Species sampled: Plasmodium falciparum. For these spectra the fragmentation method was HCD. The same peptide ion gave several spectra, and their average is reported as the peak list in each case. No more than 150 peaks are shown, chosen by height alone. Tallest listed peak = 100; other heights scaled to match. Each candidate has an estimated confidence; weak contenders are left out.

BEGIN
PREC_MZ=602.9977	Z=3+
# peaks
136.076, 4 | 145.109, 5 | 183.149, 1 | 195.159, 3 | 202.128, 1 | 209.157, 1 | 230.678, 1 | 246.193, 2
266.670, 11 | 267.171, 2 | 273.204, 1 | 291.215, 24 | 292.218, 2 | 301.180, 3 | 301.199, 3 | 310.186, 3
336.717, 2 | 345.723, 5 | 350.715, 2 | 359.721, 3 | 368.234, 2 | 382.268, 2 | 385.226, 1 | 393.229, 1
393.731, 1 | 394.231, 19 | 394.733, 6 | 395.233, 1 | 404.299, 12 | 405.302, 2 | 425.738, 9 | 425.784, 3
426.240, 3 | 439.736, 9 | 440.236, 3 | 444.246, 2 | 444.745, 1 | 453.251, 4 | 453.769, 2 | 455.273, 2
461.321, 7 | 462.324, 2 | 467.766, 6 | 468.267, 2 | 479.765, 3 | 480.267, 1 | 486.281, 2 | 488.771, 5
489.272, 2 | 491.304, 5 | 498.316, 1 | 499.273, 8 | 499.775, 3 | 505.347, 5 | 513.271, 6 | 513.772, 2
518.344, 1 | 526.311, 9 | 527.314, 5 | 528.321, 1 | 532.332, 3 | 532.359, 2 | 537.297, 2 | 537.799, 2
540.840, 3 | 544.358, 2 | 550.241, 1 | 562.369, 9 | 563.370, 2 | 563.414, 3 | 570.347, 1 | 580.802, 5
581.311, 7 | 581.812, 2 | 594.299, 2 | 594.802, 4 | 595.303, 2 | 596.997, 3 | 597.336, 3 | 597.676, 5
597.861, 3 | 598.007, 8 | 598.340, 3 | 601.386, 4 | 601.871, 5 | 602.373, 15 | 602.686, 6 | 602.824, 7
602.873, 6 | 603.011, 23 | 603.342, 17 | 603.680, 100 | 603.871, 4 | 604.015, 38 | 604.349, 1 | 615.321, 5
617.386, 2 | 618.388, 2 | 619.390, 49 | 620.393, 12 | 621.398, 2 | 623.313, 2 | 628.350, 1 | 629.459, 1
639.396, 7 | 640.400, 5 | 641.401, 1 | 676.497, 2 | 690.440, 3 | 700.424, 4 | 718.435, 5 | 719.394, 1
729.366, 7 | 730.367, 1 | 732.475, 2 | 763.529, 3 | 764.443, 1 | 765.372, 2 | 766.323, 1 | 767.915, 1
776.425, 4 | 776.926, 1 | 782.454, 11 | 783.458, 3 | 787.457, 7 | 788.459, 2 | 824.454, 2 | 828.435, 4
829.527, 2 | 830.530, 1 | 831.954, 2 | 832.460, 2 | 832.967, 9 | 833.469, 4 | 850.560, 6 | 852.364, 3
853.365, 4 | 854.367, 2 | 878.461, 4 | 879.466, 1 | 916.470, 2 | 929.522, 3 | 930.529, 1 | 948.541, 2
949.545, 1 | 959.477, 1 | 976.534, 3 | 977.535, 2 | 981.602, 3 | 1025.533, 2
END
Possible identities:
- [iTRAQ4plex]-K[iTRAQ4plex]DSVC[Carbamidomethyl]FYGGTLK[iTRAQ4plex] 99%
Modifications: an iTRAQ 4-plex tag on the N-terminus, an iTRAQ 4-plex tag on K1, carbamidomethylation on C5 and an iTRAQ 4-plex tag on K12
Chemical formula: C73[13C]9H131N18[15N]3O22S
Share of listed intensity explained: 24%
Residues whose order the peaks leave open: none
Annotation:
291.215,y1
404.299,y2
782.454,y6
266.670,b2^2+
439.736,b5^2+
562.369,y4
598.007,prec-H2O^3+ 3rd isotope
513.271,b6^2+
597.676,prec-H2O^3+ 2nd isotope
505.347,y3
145.109,tag ion
718.435,b4
878.461,b5
136.076,immonium Y
594.802,b7^2+
700.424,b4-H2O
783.458,y6 isotope
359.721,b4^2+
690.440,a4
929.522,y7
310.186,b3^2+
596.997,prec-H2O^3+
440.236,b5^2+ isotope
301.180,b3-H2O^2+
532.332,b2
597.336,prec-H2O^3+ isotope
350.715,b4-H2O^2+
513.772,b6^2+ isotope
292.218,y1 isotope
595.303,b7^2+ isotope
563.370,y4 isotope
623.313,b8^2+
267.171,b2^2+ isotope
405.302,y2 isotope
544.358,y4-H2O
1025.533,b6
209.157,b1^2+
273.204,y1-H2O
764.443,y6-H2O
879.466,b5 isotope
930.529,y7 isotope